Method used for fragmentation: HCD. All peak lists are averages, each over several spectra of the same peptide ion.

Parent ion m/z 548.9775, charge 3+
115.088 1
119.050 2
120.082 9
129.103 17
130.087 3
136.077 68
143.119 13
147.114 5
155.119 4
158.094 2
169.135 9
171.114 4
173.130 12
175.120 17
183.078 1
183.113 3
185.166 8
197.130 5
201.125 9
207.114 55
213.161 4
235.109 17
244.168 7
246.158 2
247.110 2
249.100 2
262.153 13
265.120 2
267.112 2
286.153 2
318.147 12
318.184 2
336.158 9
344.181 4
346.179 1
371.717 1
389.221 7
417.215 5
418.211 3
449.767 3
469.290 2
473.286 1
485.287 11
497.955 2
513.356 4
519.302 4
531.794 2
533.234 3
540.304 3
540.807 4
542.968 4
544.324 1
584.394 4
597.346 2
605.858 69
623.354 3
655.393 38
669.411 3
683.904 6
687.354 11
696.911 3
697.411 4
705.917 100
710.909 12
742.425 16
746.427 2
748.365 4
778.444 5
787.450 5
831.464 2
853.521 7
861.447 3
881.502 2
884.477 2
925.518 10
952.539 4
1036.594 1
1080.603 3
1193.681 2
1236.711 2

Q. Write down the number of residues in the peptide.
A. 15 residues long.

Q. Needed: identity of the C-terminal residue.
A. R (arginine).

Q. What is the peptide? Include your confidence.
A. AYTVIQARPTAGLQR 0.99

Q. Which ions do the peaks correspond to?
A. 705.917 y13^2+ | 605.858 y11^2+ | 136.077 Imm-Y | 207.114 a2 | 655.393 y12^2+ | 235.109 b2 | 175.120 y1 | 742.425 y7 | 143.119 int. GL-CO | 173.130 int. TV-CO | 318.147 b3-H2O | 485.287 y9^2+ | 336.158 b3 | 201.125 int. TV | 185.166 int. VI-CO | 787.450 y14^2+ | 778.444 y14-H2O^2+ | 417.215 b4-H2O | 540.807 y10-NH3^2+ | 952.539 y9-NH3 | 171.114 int. GL | 697.411 y13-H2O^2+ isotope | 213.161 int. VI | 183.113 int. TV-H2O | 696.911 y13-H2O^2+ | 1080.603 y10-NH3 | 418.211 b4-H2O isotope | 449.767 y8^2+ | 597.346 y11-NH3^2+ | 469.290 int. IQAR | 265.120 int. YT | 881.502 y8-NH3 | 158.094 y1-NH3 | 247.110 int. YT-H2O | 286.153 y2-NH3 | 1193.681 y11-NH3 | 544.324 y5 | 371.717 y7^2+ | 473.286 y4

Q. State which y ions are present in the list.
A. y1, y4, y5, y7, y8, y9, y11, y12, y13 and y14.